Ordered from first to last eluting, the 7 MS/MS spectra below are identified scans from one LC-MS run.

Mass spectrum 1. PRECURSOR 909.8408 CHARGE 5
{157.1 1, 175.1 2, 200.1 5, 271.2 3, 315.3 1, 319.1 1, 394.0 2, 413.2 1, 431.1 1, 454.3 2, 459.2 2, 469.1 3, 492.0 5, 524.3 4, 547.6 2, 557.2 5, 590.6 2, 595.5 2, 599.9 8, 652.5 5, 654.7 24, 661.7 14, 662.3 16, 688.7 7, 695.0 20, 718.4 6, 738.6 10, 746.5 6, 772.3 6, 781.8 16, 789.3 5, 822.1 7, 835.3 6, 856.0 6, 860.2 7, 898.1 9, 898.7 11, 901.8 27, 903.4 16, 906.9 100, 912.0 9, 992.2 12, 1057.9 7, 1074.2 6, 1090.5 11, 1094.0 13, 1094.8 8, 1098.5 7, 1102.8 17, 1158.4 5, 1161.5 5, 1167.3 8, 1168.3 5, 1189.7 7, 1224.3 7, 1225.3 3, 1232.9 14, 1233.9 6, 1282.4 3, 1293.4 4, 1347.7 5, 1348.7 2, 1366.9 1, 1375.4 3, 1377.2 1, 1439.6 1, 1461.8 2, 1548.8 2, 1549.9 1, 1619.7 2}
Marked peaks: y(1) 175.1 | y(3) 469.1 | y(19)++ 1074.2 | y(20)++ 1102.8 | y(21)++ 1167.3 | y(22)++ 1232.9 | y(22)+++ 822.1 | y(23)++ 1282.4 | y(24)+++ 898.1 | b(6)++ 394.0 | b(17)++ 992.2 | b(20)+++ 781.8 | b(23)++ 1293.4 | b(30)+++ 1090.5 | a(11) 1347.7 | y(20)-NH3++ or y(20)-H2O++ 1094.0
Candidate sequences:
* RPYGRRPQYSNPPVQGEVMEGADNQGAGEQGRPVRQNMYR, probability 98%

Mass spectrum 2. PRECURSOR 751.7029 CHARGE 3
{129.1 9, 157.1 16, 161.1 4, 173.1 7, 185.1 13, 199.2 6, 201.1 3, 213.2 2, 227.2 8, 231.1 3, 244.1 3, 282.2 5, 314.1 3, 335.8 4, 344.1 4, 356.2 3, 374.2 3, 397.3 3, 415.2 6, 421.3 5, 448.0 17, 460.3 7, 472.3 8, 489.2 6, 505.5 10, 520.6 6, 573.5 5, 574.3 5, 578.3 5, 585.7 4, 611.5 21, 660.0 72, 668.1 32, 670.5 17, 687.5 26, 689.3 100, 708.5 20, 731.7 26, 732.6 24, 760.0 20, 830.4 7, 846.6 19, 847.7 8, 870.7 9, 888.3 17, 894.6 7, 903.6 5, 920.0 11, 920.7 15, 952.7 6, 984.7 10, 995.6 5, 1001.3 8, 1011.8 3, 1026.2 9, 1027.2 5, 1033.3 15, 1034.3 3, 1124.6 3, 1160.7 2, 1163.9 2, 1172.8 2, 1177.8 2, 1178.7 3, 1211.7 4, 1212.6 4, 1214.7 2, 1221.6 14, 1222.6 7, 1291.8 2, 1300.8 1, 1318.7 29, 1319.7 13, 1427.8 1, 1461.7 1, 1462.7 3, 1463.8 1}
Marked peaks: y(8) 894.6 | y(8)++ 448.0 | y(9)++ 505.5 | y(10) 1124.6 | y(11) 1221.6 | y(11)++ 611.5 | y(12)++ 668.1 | y(13) 1463.8 | y(15)++ 846.6 | y(16)++ 920.0 | y(17)++ 984.7 | y(18)++ 1033.3 | y(18)+++ 689.3 | b(4) 415.2 | y(1)-H2O 157.1 | y(12)-NH3 1318.7 | b(4)-H2O 397.3 | a(2) 161.1 | y(11) M+1 1222.6 | y(12)-NH3 M+1 1319.7
Candidate sequences:
* TSPEM(+15.99)DIQNPDDGARKPIPR, probability 99%

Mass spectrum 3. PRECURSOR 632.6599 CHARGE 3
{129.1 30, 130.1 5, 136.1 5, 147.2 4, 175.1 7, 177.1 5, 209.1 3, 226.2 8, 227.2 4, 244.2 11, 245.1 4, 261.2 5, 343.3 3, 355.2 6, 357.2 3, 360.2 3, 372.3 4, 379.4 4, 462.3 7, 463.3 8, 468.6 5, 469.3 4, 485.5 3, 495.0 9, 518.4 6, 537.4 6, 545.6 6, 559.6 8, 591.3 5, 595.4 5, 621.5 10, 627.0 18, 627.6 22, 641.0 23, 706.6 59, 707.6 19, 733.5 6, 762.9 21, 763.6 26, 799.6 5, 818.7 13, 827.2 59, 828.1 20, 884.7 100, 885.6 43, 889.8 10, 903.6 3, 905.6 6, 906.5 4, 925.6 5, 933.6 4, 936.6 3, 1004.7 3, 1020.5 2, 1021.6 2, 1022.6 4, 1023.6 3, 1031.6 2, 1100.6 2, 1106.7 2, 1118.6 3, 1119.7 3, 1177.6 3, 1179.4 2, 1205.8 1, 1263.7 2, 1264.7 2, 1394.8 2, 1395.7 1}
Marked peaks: y(1) 175.1 | y(4) 462.3 | y(5) 591.3 | y(6)++ 360.2 | y(8)++ 495.0 | y(9)++ 559.6 | y(10)++ 641.0 | y(11)++ 706.6 | y(12)++ 762.9 | y(13)++ 827.2 | y(14)++ 884.7 | b(2) 244.2 | b(3) 372.3 | b(4) 485.5 | b(9) 1177.6 | y(3)-H2O 357.2 | b(2)-H2O 226.2 | b(3)-NH3 355.2 | parent-H2O+++ 627.0 | Y immonium 136.1
Candidate sequences:
* KDQIMYERLQESLSR, probability 99%

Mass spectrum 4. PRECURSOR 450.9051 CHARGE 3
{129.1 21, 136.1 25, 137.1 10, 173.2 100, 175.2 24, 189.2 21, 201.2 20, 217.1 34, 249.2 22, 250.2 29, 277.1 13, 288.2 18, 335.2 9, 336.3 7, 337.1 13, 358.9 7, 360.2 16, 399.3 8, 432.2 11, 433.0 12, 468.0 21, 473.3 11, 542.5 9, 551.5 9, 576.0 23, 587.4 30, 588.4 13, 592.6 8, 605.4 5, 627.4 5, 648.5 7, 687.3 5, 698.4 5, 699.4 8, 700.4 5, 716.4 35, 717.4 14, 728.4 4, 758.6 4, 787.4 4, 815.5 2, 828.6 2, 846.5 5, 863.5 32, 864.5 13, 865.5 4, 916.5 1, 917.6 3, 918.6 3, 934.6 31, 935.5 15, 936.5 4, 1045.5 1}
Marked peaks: y(1) 175.2 | y(3) 360.2 | y(4) 473.3 | y(5) 587.4 | y(6) 716.4 | y(6)++ 358.9 | y(7) 863.5 | y(7)++ 432.2 | y(8) 934.6 | y(8)++ 468.0 | y(10)++ 576.0 | b(2) 201.2 | b(3) 288.2 | y(6)-H2O 698.4 | y(6)-NH3 699.4 | y(7)-NH3 846.5 | y(8)-H2O 916.5 | y(8)-NH3 917.6 | y(9)-H2O 1045.5 | b(4)-H2O 399.3 | a(2) 173.2 | y(5) M+1 588.4 | y(6)-NH3 M+1 700.4 | y(6) M+1 717.4 | y(7) M+1 864.5 | y(8) M+1 935.5
Candidate sequences:
* SLSEAFENLGKR, probability 99%

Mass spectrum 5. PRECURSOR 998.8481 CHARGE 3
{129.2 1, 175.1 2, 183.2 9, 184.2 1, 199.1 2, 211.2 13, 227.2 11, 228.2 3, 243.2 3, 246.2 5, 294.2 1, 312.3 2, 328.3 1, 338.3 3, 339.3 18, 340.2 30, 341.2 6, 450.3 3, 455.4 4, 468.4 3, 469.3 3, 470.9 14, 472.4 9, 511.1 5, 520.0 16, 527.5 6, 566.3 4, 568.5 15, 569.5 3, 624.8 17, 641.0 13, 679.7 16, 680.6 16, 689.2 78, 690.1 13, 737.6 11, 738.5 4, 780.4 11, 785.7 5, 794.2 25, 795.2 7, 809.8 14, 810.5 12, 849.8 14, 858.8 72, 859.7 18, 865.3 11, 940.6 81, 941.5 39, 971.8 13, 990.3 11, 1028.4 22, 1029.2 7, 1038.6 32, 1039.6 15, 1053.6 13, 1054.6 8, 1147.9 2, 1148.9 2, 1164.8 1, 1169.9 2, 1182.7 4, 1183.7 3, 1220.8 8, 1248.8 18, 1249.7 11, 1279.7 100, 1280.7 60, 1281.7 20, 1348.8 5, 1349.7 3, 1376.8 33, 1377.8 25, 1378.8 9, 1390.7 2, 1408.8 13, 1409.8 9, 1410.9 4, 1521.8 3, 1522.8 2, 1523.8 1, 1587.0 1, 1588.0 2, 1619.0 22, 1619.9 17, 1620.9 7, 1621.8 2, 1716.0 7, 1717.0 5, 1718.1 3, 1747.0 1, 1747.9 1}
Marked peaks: y(2) 246.2 | y(4) 472.4 | y(9) 940.6 | y(9)++ 470.9 | y(10) 1053.6 | y(10)++ 527.5 | y(11) 1182.7 | y(12) 1279.7 | y(13) 1408.8 | y(14) 1521.8 | y(15) 1619.0 | y(15)++ 809.8 | y(16) 1747.0 | b(9) 1038.6 | b(9)++ 520.0 | b(10)++ 568.5 | b(11) 1248.8 | b(11)++ 624.8 | b(12) 1376.8 | b(12)++ 689.2 | b(13)++ 737.6 | b(14) 1587.0 | b(14)++ 794.2 | b(15) 1716.0 | b(15)++ 858.8 | b(17)++ 971.8 | b(18)++ 1028.4 | b(21)+++ 780.4 | y(13)-H2O 1390.7 | y(16)-H2O++ 865.3 | b(15)-H2O++ 849.8 | a(11) 1220.8 | a(12) 1348.8 | y(9) M+1 941.5 | b(9) M+1 1039.6 | y(10) M+1 1054.6 | y(11) M+1 1183.7 | b(11) M+1 1249.7 | y(12) M+1 1280.7 | b(12) M+1 1377.8 | y(13) M+1 1409.8 | y(14) M+1 1522.8 | b(14) M+1 1588.0 | y(15) M+1 1619.9 | b(15) M+1 1717.0 | y(16) M+1 1747.9
Candidate sequences:
* KERGHTVTEPIQPLEPELPGEGQPEAR, probability 99%

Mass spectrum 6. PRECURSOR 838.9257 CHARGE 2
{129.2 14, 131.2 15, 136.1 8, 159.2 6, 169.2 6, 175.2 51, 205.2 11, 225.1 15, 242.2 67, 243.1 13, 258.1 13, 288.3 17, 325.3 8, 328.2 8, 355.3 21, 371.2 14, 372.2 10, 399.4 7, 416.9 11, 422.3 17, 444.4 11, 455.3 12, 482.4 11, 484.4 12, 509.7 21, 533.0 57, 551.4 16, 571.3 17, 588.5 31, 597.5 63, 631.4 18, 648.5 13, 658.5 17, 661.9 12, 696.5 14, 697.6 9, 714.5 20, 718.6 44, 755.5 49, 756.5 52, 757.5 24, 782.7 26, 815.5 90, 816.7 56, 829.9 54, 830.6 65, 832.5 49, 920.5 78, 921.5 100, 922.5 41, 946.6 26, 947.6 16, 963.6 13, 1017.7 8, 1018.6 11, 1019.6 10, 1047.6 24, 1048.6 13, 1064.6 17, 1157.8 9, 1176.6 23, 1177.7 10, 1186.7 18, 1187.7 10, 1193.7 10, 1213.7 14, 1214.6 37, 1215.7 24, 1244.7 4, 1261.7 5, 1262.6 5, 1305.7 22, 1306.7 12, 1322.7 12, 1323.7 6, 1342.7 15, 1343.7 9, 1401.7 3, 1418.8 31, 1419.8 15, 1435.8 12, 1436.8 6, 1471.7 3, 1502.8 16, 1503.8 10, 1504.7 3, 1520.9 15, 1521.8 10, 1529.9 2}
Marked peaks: y(1) 175.2 | y(4) 551.4 | y(5) 648.5 | y(7) 832.5 | y(7)++ 416.9 | y(8) 963.6 | y(8)++ 482.4 | y(9) 1064.6 | y(9)++ 533.0 | y(10) 1193.7 | y(10)++ 597.5 | y(11) 1322.7 | y(11)++ 661.9 | y(12) 1435.8 | y(12)++ 718.6 | y(13)++ 782.7 | b(2) 242.2 | b(3) 355.3 | b(4) 484.4 | b(6) 714.5 | b(13) 1502.8 | y(3)-NH3 371.2 | y(5)-NH3 631.4 | y(9)-NH3 1047.6 | y(10)-NH3 1176.6 | y(11)-NH3 1305.7 | b(2)-NH3 225.1 | b(6)-H2O 696.5 | a(11) 1261.7 | parent-H2O++ 829.9 | Y immonium 136.1 | y(9)-NH3 M+1 1048.6 | y(10)-NH3 M+1 1177.7 | y(11)-NH3 M+1 1306.7 | y(11) M+1 1323.7 | y(12) M+1 1436.8 | b(13) M+1 1503.8
Candidate sequences:
* LQLEETMPSPYGRR, probability 99%

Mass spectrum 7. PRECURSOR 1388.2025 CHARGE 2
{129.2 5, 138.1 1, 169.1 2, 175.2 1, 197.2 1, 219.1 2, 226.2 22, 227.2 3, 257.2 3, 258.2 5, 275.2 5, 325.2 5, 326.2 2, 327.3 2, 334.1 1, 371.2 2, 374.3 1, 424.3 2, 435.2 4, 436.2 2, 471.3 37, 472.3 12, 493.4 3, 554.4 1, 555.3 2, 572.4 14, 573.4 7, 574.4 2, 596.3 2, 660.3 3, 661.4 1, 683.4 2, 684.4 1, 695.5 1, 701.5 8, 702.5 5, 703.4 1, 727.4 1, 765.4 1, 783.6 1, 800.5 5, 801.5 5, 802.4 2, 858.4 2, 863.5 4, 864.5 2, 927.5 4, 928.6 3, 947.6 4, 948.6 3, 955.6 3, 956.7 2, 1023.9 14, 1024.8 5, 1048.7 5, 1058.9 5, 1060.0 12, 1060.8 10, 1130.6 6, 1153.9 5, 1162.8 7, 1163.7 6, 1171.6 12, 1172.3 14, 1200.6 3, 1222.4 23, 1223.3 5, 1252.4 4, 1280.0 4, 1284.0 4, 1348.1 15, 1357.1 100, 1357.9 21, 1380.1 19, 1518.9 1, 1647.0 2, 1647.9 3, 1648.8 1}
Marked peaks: y(2) 275.2 | y(3) 374.3 | y(4) 471.3 | y(5) 572.4 | y(6) 701.5 | y(7) 800.5 | y(8) 947.6 | y(9) 1048.7 | y(10) 1162.8 | y(21)++ 1171.6 | b(2) 219.1 | b(4) 435.2 | b(6) 660.3 | b(9) 927.5 | y(1)-H2O 129.2 | y(2)-H2O 257.2 | y(2)-NH3 258.2 | y(6)-H2O 683.4 | parent-NH3++ 1380.1 | y(4) M+1 472.3 | b(6) M+1 661.4
Candidate sequences:
* AM(+15.99)DTPKPAVSDEKNINTFVETPVQK, probability 99%

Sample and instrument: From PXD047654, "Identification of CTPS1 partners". The analysed material came from Homo sapiens. The study asks which proteins associate with the CTP synthetase CTPS1. GFP-tagged CTPS1 or GFP alone was stably expressed in CTPS1-knockout HEK293T cells and pulled down with anti-GFP beads for interactor identification by LC-MS/MS, with four independent samples per bait. Sample conditions: strain: HEK293T; material: cells; extract: GFP-Trap immunoprecipitate, on-bead tryptic digest. Cleavage enzyme: trypsin. The peptide ions were fragmented by HCD; the mass spectrometer was Orbitrap Fusion. Low-resolution MS/MS; allow 0.5 m/z on fragment masses.